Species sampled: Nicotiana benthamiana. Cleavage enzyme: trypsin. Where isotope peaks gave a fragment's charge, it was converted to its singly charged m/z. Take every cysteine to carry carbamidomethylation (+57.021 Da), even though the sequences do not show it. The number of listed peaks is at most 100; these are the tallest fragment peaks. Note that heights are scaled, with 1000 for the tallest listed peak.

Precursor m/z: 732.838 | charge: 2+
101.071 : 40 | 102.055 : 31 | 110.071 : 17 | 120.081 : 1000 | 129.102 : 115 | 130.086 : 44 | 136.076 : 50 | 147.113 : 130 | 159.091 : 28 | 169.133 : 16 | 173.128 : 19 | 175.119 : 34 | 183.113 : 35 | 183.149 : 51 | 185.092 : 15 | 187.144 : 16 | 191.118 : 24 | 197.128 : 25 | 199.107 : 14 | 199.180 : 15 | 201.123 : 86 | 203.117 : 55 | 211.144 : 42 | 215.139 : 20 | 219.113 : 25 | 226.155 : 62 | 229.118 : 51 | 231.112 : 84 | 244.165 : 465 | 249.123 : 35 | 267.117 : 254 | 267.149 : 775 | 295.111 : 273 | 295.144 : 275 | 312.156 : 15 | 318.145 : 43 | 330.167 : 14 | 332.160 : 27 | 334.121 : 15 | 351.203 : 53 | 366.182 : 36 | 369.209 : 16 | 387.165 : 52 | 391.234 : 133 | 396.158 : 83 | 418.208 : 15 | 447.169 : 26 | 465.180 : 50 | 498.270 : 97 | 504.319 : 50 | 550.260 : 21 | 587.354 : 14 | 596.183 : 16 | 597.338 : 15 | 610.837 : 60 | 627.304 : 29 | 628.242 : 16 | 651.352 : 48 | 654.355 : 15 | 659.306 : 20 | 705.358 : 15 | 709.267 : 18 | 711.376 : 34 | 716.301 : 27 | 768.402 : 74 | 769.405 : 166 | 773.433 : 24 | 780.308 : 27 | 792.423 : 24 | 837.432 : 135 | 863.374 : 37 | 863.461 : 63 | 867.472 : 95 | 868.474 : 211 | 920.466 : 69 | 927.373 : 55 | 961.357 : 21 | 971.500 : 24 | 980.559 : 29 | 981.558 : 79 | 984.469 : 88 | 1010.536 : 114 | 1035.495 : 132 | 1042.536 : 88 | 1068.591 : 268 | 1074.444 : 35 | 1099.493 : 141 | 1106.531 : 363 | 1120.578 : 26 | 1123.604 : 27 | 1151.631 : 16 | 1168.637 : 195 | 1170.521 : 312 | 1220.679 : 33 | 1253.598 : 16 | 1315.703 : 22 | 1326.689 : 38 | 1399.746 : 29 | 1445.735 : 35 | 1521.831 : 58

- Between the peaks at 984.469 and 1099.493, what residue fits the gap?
  Spacing 115.024 -> aspartate (D), residue mass 115.027.

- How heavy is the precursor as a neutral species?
  1463.661 Da, calculated as (m/z − 1.00728) × 2.

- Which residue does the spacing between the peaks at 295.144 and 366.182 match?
  Difference 71.038, in line with alanine (A) (residue mass 71.037).

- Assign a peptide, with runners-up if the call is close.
  FFADM(ox)WM(ox)LFPK
Estimated confidence: confident

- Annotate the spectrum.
  immonium F at 120.081, y1-H2O at 129.102, y1-NH3 at 130.086, y1 at 147.113, immonium W at 159.091, internal-FA-CO at 191.118, internal-FA at 219.113, y2-H2O at 226.155, y2 at 244.165, a2 at 267.149, b2 at 295.144, internal-M(ox)W at 334.121, b3 at 366.182, y3 at 391.234, y4 at 504.319, y5-CH4SO at 587.354, internal-DM(ox)WM(ox) at 596.183, y10-CH4SO++ at 627.304, b5 at 628.242, y5 at 651.352, y10++ at 659.306, y6-CH4SO at 773.433, y6 at 837.432, y7-CH4SO at 920.466, b7 at 961.357, y7 at 984.469, y8-CH4SO at 1035.495, b8 at 1074.444, y8 at 1099.493, y9-CH4SO at 1106.531, y9 at 1170.521, y10-CH4SO at 1253.598

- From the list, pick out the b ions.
  b2, b3, b5, b7 and b8.

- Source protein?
  2-methyl-6-phytyl-1,4-hydroquinone methyltransferase, chloroplastic-like (LOC104210164, A0A1U7UX01, Nicotiana sylvestris), residues 221 to 231 (other genes whose proteins hold it: 1).